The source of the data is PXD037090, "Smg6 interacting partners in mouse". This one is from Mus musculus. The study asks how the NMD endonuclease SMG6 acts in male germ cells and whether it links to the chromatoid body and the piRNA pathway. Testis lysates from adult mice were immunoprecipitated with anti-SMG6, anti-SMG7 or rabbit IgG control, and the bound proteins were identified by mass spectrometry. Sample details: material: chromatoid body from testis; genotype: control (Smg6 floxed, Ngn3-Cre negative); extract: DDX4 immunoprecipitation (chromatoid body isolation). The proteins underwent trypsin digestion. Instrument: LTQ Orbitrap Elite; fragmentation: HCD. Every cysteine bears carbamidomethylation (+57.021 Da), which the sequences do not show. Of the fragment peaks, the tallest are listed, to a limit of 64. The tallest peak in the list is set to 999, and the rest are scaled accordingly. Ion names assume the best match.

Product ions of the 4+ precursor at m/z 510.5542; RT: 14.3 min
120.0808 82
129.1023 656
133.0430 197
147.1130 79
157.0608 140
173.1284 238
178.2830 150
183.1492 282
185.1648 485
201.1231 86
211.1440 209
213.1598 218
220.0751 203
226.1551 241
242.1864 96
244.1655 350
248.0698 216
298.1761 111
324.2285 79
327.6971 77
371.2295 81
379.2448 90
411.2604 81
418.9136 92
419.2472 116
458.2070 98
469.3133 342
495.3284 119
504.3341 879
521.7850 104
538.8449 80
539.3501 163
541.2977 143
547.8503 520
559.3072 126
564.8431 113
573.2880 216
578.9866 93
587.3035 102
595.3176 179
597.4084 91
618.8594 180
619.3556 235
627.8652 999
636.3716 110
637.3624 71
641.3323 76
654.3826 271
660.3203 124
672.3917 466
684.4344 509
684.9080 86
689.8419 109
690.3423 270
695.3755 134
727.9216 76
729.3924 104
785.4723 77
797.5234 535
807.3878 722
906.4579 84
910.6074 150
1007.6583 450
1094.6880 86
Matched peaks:
| m/z | ion |
|---|---|
| 147.1130 | y(1) +K |
| 244.1655 | y(2) +P |
| 469.3133 | y(4) +PK |
| 597.4084 | y(5) +K |
| 684.4344 | y(6) +S |
| 797.5234 | y(7) +I |
| 910.6074 | y(8) +I |
| 1007.6583 | y(9) +P |
| 504.3341 | y(9)++ |
| 1094.6880 | y(10) +S |
| 547.8503 | y(10)++ |
| 627.8652 | y(11)++ +C |
| 418.9136 | y(11)+++ |
| 727.9216 | y(13)++ +SI |
| 242.1864 | b(2) +IK |
| 371.2295 | b(3) +E |
| 672.3917 | b(6) +LTS |
| 785.4723 | b(7) +I |
| 129.1023 | y(1)-H2O |
| 226.1551 | y(2)-H2O |
| 495.3284 | y(9)-H2O++ |
| 538.8449 | y(10)-H2O++ |
| 618.8594 | y(11)-H2O++ |
| 619.3556 | y(11)-NH3++ |
| 654.3826 | b(6)-H2O |
| 327.6971 | b(6)-H2O++ |
| 173.1284 | SI-CO internal |
| 183.1492 | PI-CO internal |
| 201.1231 | SI internal |
| 211.1440 | PI internal |
| 220.0751 | CS-CO internal |
| 248.0698 | CS internal |
| 298.1761 | SPI internal |
| 324.2285 | PII internal |
| 411.2604 | SPII internal |
| 458.2070 | ICSP internal |
| 133.0430 | imm C(cam) |
| 419.2472 | y(11)+++ 13C |
First choice: IKELTSICSPIISKPKPK (99%)
PTMs: only the fixed ones
Chemical formula: C92H163N23O26S
Calculated mass: 2038.1860 Da
Precursor mass error: +0.8 ppm
Matched intensity: 69%
Source protein: Heat shock 70 kDa protein 4 (Hspa4, Q61316)
Location: 773-790
Taxon: Mus musculus
Measured neutral mass: 2038.188 Da